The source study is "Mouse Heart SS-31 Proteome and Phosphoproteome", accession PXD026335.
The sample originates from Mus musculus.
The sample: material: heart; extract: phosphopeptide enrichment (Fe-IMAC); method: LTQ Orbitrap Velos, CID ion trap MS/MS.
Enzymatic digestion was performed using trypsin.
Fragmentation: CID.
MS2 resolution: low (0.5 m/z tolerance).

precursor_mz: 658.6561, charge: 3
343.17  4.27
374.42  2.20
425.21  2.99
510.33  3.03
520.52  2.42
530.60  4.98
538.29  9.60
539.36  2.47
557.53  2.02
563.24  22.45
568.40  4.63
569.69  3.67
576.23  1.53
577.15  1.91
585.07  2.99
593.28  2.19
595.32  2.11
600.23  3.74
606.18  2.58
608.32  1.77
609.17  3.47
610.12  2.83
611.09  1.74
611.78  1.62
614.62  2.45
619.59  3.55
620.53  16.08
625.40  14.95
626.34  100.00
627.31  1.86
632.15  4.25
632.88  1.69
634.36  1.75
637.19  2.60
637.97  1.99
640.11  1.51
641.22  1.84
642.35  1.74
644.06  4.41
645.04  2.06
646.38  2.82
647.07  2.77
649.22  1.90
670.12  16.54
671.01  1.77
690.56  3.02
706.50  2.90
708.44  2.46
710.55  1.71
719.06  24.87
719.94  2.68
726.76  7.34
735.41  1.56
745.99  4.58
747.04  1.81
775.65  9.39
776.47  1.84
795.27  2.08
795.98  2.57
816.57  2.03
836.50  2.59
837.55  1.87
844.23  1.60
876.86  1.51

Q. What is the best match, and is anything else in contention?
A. TGEHLGLQFQQS(ph)PKPAR
Confidence in the match: 0.99

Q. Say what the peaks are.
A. y3 343.17, y5 568.40, y12 2+ 719.06, y13 2+ 775.65, y14 3+ 563.24, b4 425.21, b5 538.29, b6 595.32, b7 708.44, b8 836.50, b11 2+ 620.53, y12-H3PO4 2+ 670.12, prec-H3PO4 3+ 626.34, b5 13C 539.36